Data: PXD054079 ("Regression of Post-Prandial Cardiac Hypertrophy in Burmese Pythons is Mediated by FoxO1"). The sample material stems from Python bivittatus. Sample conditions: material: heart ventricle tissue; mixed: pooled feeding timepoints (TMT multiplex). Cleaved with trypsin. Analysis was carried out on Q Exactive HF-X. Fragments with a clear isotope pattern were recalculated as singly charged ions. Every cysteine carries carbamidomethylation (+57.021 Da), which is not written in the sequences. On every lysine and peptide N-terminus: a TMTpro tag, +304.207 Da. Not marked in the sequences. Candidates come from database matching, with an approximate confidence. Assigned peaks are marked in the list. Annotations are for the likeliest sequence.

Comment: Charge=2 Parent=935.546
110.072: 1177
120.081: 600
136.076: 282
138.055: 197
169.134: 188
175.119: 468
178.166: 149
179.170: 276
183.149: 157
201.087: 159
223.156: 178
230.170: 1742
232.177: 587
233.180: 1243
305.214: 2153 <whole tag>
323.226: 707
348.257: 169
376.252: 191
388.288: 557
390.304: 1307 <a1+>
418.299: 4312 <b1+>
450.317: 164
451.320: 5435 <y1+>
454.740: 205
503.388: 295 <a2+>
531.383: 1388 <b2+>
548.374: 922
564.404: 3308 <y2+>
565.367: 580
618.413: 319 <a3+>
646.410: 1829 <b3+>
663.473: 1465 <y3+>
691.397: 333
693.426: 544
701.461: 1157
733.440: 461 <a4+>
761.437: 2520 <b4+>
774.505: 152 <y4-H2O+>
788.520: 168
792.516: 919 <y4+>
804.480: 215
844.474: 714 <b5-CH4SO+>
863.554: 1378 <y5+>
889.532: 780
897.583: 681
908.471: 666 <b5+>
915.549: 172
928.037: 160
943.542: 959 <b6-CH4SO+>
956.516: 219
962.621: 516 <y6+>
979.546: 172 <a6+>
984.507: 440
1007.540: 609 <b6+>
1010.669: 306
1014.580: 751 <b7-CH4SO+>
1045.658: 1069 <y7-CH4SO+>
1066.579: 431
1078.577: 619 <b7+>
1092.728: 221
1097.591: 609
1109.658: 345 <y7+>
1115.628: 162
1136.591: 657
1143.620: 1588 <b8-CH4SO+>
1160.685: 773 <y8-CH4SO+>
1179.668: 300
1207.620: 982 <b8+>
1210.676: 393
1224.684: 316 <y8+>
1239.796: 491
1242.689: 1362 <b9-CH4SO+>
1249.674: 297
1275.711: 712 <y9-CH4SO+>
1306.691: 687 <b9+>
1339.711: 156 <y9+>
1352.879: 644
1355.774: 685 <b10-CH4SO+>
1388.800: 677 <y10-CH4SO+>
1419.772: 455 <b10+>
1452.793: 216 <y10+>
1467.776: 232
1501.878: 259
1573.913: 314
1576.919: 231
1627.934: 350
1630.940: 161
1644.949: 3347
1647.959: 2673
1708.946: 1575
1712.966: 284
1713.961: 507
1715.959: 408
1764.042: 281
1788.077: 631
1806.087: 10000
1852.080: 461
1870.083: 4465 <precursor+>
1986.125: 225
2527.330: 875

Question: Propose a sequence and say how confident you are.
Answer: LIDDM[Oxidation]VAQ[Deamidated]VLK (firm, 99%)

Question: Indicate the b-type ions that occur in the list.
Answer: b1, b2, b3, b4, b5, b6, b7, b8, b9 and b10.